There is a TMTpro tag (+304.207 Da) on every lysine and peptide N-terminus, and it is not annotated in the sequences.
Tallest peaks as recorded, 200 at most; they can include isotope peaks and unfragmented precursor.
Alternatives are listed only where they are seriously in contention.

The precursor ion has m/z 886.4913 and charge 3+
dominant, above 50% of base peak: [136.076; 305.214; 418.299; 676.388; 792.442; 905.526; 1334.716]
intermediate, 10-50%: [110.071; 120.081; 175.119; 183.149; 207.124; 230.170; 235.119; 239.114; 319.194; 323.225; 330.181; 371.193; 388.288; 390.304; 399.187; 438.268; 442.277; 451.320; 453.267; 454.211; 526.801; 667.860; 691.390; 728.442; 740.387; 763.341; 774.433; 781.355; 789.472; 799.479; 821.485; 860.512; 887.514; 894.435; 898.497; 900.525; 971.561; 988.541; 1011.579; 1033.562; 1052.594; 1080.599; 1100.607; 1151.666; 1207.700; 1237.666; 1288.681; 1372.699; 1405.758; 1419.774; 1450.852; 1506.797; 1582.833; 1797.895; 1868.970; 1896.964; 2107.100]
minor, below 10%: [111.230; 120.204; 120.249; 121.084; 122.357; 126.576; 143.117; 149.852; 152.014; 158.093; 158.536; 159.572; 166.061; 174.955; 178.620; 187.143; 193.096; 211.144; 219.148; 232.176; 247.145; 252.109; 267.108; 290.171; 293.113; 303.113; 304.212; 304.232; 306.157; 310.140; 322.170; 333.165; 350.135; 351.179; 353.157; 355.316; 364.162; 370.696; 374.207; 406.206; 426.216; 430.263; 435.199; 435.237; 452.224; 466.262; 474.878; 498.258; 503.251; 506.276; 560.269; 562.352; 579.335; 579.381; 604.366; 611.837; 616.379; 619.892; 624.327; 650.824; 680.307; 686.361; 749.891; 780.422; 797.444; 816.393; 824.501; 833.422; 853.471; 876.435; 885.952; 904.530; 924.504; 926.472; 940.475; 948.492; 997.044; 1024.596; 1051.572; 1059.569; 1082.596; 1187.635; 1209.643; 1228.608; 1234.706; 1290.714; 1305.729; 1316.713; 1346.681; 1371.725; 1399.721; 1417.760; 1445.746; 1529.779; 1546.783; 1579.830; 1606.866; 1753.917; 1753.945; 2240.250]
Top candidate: ISGETIFVTAPHEATAGIIGVNR
Confidence: very strong
Calculated monoisotopic mass: 2656.4509 Da | Precursor mass error: +0.4 ppm | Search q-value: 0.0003 | Neutral mass: 2656.452 Da | Stretches of unproven order: S2-G3, G17-N22
Ions assigned:
* 110.071 = imm H
* 120.081 = imm F
* 121.084 = imm F M+1
* 158.093 = y1-17
* 175.119 = y1
* 305.214 = whole tag
* 306.157 = internal APH
* 364.162 = internal PHE
* 390.304 = a1
* 418.299 = b1
* 435.199 = internal APHE
* 562.352 = b3
* 667.860 = y13^2
* 691.390 = b4
* 728.442 = y7
* 774.433 = b5-18
* 792.442 = b5
* 799.479 = y8
* 900.525 = y9
* 905.526 = b6
* 924.504 = y18-18^2
* 971.561 = y10
* 1024.596 = a7
* 1052.594 = b7
* 1082.596 = y11-18
* 1100.607 = y11
* 1151.666 = b8
* 1234.706 = b9-18
* 1237.666 = y12
* 1305.729 = b10-18
* 1316.713 = y13-18
* 1334.716 = y13
* 1405.758 = y14
* 1506.797 = y15

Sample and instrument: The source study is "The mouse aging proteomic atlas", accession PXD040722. The sample was taken from Mus musculus. The sample: strain: C57BL/6J; genotype: wild type; mixed in run: ages 6, 15, 24 and 30 months. Digestion of the proteins employed trypsin. Acquired on Orbitrap Fusion Lumos.